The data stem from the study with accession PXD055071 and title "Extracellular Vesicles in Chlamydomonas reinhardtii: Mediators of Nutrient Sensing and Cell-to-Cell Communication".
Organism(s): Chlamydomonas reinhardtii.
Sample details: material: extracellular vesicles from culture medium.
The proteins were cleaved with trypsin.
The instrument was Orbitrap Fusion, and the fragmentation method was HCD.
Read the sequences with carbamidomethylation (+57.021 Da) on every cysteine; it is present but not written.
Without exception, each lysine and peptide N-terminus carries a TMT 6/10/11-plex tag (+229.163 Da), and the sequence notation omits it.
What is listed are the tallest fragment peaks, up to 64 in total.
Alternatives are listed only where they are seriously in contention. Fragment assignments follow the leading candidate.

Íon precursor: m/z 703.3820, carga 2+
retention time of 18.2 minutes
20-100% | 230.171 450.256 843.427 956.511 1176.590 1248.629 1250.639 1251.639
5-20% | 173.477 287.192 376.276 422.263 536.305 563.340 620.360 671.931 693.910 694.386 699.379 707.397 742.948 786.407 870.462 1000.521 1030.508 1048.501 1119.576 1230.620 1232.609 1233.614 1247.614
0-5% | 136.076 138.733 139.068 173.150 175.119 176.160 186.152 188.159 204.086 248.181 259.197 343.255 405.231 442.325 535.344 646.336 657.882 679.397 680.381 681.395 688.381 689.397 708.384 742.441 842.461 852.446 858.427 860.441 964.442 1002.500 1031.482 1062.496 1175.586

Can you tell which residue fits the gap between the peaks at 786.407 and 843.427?
For a gap of 57.020, the match is glycine (G), with residue mass 57.021.

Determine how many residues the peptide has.
A total of 8 residues.

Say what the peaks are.
y1 +K (376.276), y2 +C (536.305), y3 +Y (699.379), y4 +S (786.407), y5 +G (843.427), y6 +L (956.511), y7 +Y (1119.576), b1 +G (287.192), b2 +Y (450.256), b3 +L (563.340), b4 +G (620.360), b5 +S (707.397), b6 +Y (870.462), b6-18 (852.446), a1 (259.197), a2 (422.263), a3 (535.344), a5 (679.397), a6 (842.461), precursor-18^2 (694.386), immonium Y (136.076), whole tag (230.171)

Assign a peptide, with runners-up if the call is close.
GYLGSYCK
Probability: 99%

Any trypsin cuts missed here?
No.

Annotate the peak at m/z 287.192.
m/z 287.192 is assigned as b1, that is, the first residue (G), charge 1+.

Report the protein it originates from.
Alpha-amylase (CHLRE_08g362450v5, A0A2K3DGK5), residues 480 to 487.

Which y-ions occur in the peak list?
y1, y2, y3, y4, y5, y6 and y7.